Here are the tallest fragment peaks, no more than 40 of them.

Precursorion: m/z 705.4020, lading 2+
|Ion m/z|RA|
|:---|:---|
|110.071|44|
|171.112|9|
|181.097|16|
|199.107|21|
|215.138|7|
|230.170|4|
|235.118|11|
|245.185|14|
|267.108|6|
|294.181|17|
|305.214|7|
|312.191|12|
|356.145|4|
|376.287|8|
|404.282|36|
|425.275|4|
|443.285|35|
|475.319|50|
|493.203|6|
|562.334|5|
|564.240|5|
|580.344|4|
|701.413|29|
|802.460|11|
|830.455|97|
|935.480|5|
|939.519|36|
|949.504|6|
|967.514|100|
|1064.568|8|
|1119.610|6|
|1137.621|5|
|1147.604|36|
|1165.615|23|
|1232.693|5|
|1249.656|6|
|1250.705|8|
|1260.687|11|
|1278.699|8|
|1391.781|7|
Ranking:
* (tmtpro)-VAPEEHPTLL, 0.99
Modified residues: a TMTpro tag on the N-terminus; Calculated mass: 1408.7887 Da; Precursor mass error: +0.6 ppm; Bonds covered: 8 of 9; Precursor neutral mass: 1408.789 Da; Stretches of unproven order: P3-E4
Ions assigned:
mz,ion
110.071,Imm-H
171.112,internal-PT-CO
181.097,internal-PT-H2O
199.107,internal-PT
215.138,internal-TL
235.118,internal-HP
245.185,y2
267.108,internal-EH
294.181,internal-PTL-H2O
305.214,cleaved tag
312.191,internal-PTL
356.145,internal-PEE
376.287,a1
404.282,b1
425.275,y4-H2O
443.285,y4
475.319,b2
493.203,internal-PEEH
562.334,y5-H2O
580.344,y5
701.413,b4
802.460,a5
830.455,b5
935.480,y8
939.519,a6
949.504,b6-H2O
967.514,b6
1064.568,b7
1137.621,a8
1147.604,b8-H2O
1165.615,b8
1250.705,a9
1260.687,b9-H2O
1278.699,b9

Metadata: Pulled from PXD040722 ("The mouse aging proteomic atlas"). Taxon: Mus musculus. Cleaved with trypsin. Data acquired on Orbitrap Fusion Lumos.